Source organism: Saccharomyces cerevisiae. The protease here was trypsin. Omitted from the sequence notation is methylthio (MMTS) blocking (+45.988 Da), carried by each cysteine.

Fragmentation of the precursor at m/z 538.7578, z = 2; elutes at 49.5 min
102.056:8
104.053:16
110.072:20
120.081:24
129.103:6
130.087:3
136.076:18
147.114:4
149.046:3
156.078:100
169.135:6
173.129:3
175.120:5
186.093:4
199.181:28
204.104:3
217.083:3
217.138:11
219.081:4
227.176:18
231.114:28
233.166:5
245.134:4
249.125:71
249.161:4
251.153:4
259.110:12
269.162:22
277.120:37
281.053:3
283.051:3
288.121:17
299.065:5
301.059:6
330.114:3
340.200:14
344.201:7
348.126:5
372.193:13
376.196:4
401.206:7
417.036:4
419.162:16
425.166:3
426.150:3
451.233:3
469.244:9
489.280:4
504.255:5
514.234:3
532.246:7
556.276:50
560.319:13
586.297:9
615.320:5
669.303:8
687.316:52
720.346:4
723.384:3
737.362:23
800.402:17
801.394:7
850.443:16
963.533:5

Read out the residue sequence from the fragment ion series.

The precursor has m/z 538.7578 and charge 2+, which gives a neutral mass of 1075.501 Da.

y series, C-terminal end first, starting from the mass of water plus a proton (19.018):
y1 156.078: +137.060 = H
y2 269.162: +113.084 = L/I
y3 340.200: +71.038 = A
y4 469.244: +129.044 = E
y5 556.276: +87.032 = S
y6 687.316: +131.040 = M
y7 800.402: +113.086 = L/I
MH+ - last y ion: 276.11 = a gap consistent with E + F

Putting the steps together: <gap 276.11>LMSEALH. This is not a full sequence. Read L as L or I.

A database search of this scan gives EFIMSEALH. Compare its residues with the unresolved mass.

EF accounts for the 276.11 gap (calc. 276.111).
Its calculated mass is 1075.501 Da, and the precursor gives 1075.501.

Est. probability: 0.99
Fragment matches: {"156.08": "y1", "269.16": "y2", "340.20": "y3", "469.24": "y4", "556.28": "y5", "687.32": "y6", "800.40": "y7", "277.12": "b2", "251.15": "y2-18", "451.23": "y4-18", "669.30": "y6-18", "259.11": "b2-18", "372.19": "b3-18", "102.06": "a1", "249.13": "a2", "217.08": "SE internal", "217.14": "IM-28 internal", "219.08": "MS internal", "245.13": "IM internal", "288.12": "SEA internal", "330.11": "MSE-18 internal", "348.13": "MSE internal", "401.21": "SEAL internal", "419.16": "MSEA internal", "104.05": "M immonium", "110.07": "H immonium", "120.08": "F immonium"}